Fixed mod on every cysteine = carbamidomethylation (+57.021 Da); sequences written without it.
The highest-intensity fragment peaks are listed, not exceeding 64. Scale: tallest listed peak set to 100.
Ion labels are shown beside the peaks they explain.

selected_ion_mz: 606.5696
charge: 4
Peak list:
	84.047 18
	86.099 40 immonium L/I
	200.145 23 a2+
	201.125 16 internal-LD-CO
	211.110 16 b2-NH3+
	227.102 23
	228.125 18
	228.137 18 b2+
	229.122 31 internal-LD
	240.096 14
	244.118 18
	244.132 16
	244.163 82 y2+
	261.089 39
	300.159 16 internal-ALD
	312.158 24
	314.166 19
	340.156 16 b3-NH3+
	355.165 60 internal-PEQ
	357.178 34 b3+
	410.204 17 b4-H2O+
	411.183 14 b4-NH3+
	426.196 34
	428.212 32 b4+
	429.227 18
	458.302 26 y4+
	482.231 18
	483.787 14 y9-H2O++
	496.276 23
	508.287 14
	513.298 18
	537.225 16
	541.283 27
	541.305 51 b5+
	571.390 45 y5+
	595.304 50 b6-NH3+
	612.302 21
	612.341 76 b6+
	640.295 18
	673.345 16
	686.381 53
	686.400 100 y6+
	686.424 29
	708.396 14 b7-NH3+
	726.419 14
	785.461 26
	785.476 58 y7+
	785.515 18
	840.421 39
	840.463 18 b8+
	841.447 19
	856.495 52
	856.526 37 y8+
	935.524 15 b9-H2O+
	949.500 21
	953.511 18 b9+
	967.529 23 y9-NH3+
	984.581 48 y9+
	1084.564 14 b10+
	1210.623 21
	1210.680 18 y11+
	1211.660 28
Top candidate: NLEALALDLMEPEQAVDLTLPK
Est. probability: 99%
Other possibilities: n/a
Modifications: none | Monoisotopic mass: 2422.2665 Da | Error: -7.1 ppm | Bond coverage: 16 of 21 | Measured neutral mass: 2422.249 Da

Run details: The sample analysed here came from Homo sapiens. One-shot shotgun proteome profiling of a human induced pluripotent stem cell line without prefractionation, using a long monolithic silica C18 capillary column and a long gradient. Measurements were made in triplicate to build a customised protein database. Recorded for this sample: strain: 201B7 induced pluripotent stem cell line (passage 32); material: cell lysate tryptic digest. The enzyme used for digestion was trypsin. Measurements were performed with TripleTOF 5600 as the instrument.